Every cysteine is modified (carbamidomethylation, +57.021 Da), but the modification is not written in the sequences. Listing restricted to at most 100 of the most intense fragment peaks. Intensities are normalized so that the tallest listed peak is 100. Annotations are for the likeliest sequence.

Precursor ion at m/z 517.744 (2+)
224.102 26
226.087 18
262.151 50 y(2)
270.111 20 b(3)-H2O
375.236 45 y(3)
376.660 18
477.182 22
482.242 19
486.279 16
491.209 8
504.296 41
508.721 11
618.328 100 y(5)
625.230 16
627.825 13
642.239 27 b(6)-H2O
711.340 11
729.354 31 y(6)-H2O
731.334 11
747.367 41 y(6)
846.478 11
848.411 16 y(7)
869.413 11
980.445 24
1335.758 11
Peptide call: EGTENELSR, confident
Modified residues: none; Monoisotopic mass: 1033.4676 Da; Measured neutral mass: 1033.473 Da; Residues whose order the peaks leave open: E1-G2, N5-E6, S8-R9

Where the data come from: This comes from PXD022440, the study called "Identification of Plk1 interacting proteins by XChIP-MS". Sample species: Xenopus laevis. Sample details: material: chromatin immunoprecipitate from sperm nuclei replicated in egg extract; extract: formaldehyde cross-linked chromatin immunoprecipitation, in-gel tryptic digest. The protease used was trypsin. Instrument = TripleTOF 4600.